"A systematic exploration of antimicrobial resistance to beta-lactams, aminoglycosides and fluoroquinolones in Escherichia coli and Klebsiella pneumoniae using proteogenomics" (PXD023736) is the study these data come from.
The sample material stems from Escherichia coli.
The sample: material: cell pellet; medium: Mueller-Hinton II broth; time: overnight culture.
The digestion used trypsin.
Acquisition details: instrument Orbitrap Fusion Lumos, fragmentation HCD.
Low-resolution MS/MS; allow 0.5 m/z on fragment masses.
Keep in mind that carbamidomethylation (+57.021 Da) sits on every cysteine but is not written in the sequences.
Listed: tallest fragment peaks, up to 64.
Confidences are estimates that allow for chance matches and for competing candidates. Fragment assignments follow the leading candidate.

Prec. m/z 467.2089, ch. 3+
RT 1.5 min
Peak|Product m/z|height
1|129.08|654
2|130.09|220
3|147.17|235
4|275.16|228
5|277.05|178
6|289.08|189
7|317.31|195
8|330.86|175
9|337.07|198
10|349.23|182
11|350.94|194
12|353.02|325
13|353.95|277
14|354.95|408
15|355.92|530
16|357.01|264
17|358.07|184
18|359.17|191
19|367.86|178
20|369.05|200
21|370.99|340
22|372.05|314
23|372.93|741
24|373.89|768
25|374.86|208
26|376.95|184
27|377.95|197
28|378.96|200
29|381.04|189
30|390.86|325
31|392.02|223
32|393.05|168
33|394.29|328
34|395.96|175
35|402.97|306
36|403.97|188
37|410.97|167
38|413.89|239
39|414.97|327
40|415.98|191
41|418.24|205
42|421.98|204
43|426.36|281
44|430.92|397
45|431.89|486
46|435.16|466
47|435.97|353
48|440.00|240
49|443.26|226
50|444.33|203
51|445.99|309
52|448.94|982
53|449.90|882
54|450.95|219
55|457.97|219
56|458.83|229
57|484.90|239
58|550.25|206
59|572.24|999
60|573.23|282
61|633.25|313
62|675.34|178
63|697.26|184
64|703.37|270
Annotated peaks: {"129.08": "y1-H2O", "147.17": "y1", "275.16": "y2", "359.17": "a3", "414.97": "y6^2", "435.16": "y3", "443.26": "y7^2", "550.25": "y4", "572.24": "b6", "573.23": "b6 isotope", "697.26": "y5", "703.37": "b7"}
Peptide call: ERTGAGMM[Oxidation]DCKK, probability 98%
Elemental formula: C53H94N18O20S3
Mass error: -0.4 ppm
Cleavages seen: 7 of 11
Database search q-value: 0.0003
Order not shown by the fragments: E1-A5